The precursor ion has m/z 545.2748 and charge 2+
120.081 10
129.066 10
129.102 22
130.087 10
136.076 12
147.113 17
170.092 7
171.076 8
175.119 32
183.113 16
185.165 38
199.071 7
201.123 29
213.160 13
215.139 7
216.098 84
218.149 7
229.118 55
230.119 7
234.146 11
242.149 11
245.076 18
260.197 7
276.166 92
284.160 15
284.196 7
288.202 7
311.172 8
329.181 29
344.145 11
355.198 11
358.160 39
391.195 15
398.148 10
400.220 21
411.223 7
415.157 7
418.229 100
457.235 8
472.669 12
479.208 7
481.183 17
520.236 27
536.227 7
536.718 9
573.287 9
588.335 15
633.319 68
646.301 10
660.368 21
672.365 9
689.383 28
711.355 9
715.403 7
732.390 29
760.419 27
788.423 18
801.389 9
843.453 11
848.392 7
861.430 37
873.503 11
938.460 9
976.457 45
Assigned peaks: 276.166 = y2; 633.319 = y5; 229.118 = b2; 976.457 = y8; 358.160 = b3; 861.430 = y7; 175.119 = y1; 201.123 = a2; 732.390 = y6; 520.236 = y4; 391.195 = y3; 344.145 = int(DEV)
ID: IDEVIEDTR (confidence 0.99)
Modified residues: none | Chemical formula: C45H76N12O19 | Precursor mass error: +0.1 ppm | Bond coverage: 8 of 8 | From protein: Myoferlin (MYOF, Q9NZM1) | Position in protein: 695-703 | Organism: Homo sapiens | Cleavage: one end was not made by the enzyme | Residues the ladder does not order: none

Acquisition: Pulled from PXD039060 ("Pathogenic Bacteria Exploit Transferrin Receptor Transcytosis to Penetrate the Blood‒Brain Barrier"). The origin of the sample is Homo sapiens. Recorded for this sample: strain: HBMEC (human brain microvascular endothelial cells). Enzyme used for proteolysis: trypsin. The fragmentation method was HCD, and the measurements were made on Q Exactive HF.